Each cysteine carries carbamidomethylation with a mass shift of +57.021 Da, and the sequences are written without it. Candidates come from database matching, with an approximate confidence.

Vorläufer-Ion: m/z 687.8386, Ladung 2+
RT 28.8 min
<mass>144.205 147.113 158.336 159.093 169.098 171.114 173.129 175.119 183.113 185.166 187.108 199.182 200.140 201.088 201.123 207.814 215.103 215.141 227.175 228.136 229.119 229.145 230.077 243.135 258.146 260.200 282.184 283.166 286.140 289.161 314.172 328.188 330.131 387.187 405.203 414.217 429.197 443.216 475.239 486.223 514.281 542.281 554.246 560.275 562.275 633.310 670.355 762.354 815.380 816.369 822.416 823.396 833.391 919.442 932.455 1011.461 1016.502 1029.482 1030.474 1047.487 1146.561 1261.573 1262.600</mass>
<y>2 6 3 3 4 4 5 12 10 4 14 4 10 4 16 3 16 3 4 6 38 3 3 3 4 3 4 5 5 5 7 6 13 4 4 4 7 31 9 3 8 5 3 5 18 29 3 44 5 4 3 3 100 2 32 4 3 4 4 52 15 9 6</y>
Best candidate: LDVDVAEASWNR
Confidence: 99%
Modified residues: none
Elemental formula: C59H91N17O21
Calculated monoisotopic mass: 1373.6575 Da
Matched intensity: 78%
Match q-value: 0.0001
Measured neutral mass: 1373.663 Da
Order not shown by the fragments: none
Ion assignments:
- y7, 833.391
- y9, 1047.487
- y6, 762.354
- b2, 229.119
- y8, 932.455
- b4, 443.216
- y5, 633.310
- y4, 562.275
- internal DV, 215.103
- a2, 201.123
- y10, 1146.561
- internal DV-CO, 187.108
- internal DVD, 330.131
- y1, 175.119
- y11, 1261.573
- y3, 475.239
- internal DVDV, 429.197
- internal VDV, 314.172
- b3, 328.188
- y7-H2O, 815.380
- b5, 542.281
- y2, 289.161
- internal DVA, 286.140
- internal AE, 201.088
- y9-NH3, 1030.474
- internal VA, 171.114
- y9-H2O, 1029.482
- y7-NH3, 816.369
- imm(W), 159.093

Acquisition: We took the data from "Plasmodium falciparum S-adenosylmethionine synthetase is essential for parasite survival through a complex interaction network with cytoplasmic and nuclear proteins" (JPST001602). Sample conditions: organism: Plasmodium falciparum; strain: NF54; extract: streptavidin pull-down of biotinylated proteins; method: nanoLC-MS/MS Orbitrap Exploris 480 DDA positive mode. The protease here was trypsin. Which fragmentation method? HCD.